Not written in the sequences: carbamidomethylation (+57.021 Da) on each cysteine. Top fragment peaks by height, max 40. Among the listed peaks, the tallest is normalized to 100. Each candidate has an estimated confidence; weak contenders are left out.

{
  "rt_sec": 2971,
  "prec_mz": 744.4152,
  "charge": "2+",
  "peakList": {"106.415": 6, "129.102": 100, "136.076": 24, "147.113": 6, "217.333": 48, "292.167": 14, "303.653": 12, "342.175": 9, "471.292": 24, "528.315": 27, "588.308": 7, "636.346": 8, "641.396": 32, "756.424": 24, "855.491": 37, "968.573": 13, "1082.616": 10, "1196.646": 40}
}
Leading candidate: YKNNIVDLGPNLK, very high
Elemental formula: C67H110N18O20 | Precursor error: +1.0 ppm | Bond coverage: 9 of 12 | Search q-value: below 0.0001 | Protein match: ABC transporter permease/substrate binding protein (IGS65_002940, A0AAX1K4T5) | Location: 389-401 | Neutral mass: 1486.816 Da | Residues the ladder does not order: Y1-K2, P10-L12
What each peak is:
- 129.102: y1-H2O
- 136.076: imm Y
- 147.113: y1
- 292.167: b2
- 342.175: int(NNI)
- 471.292: y4
- 528.315: y5
- 641.396: y6
- 756.424: y7
- 855.491: y8
- 968.573: y9
- 1082.616: y10

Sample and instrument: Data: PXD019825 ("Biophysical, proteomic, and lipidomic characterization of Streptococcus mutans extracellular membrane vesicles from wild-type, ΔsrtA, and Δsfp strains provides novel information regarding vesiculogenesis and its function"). Organism(s): Streptococcus mutans serotype C. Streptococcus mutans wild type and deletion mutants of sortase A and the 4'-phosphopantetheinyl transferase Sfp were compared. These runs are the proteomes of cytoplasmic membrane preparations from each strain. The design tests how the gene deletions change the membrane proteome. Conditions of this sample: material: cytoplasmic membrane; medium: Terleckyj defined medium; genotype: wild type. Proteins were subjected to digestion with trypsin. Instrument for these spectra: Q Exactive HF.